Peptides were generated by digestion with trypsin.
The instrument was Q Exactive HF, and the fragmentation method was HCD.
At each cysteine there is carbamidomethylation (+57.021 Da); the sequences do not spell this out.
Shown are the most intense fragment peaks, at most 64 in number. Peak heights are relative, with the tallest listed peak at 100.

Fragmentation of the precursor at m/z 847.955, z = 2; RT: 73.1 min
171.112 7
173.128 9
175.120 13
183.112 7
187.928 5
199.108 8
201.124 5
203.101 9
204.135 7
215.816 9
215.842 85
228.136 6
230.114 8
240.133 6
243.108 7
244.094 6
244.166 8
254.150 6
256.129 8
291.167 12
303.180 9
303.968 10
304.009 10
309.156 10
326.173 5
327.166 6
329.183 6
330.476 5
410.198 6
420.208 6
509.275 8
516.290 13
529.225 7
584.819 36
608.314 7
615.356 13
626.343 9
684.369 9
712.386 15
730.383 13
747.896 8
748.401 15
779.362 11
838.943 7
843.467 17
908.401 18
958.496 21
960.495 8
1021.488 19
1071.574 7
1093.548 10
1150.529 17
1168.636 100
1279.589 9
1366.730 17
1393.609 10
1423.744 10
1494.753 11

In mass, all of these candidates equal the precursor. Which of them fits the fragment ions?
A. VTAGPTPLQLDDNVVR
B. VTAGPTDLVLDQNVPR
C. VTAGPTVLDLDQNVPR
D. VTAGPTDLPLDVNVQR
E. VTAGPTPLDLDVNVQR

E, VTAGPTPLDLDVNVQR.

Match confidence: firm, 99%
Annotation: y1 at 175.120, y2 at 303.180, y4 at 516.290, y5 at 615.356, y6 at 730.383, y7 at 843.467, y8 at 958.496, y9 at 1071.574, y10 at 1168.636, y10++ at 584.819, y12 at 1366.730, y13 at 1423.744, y13++ at 712.386, y14++ at 747.896, b2 at 201.124, b4 at 329.183, y11-H2O++ at 626.343, b2-H2O at 183.112, b3-H2O at 254.150, b6-H2O at 509.275, a2 at 173.128, a3 at 244.166, precursor-H2O++ at 838.943, internal PT-CO at 171.112, internal PT at 199.108, internal VQ at 228.136, internal TAG at 230.114, internal GPT at 256.129, internal PLD at 326.173, internal TAGP at 327.166
Looks chimeric with: TTTNEELEDMLESGK, charge 2, m/z 848.88; its peaks: b2 at 203.101, y2 at 204.135, y3 at 291.167, y4 at 420.208, y7 at 779.362, y8 at 908.401, y9 at 1021.488, y10 at 1150.529, y12 at 1393.609